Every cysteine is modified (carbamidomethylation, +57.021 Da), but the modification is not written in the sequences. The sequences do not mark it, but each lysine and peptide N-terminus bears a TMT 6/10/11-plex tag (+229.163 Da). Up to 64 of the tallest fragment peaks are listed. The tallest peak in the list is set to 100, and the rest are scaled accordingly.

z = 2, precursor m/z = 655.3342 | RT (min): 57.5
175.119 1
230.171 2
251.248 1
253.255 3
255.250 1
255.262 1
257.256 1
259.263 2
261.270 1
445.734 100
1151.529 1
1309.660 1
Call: QTSPEEAYR (60%)
Precursor neutral mass: 1308.654 Da
Peaks accounted for: 175.12 is y1 | 230.17 is tag ion | 1309.66 is prec

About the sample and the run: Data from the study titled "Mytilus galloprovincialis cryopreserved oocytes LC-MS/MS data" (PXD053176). Taxonomy: Mytilus galloprovincialis. The protease here was trypsin. Spectrometer: LTQ Orbitrap Elite.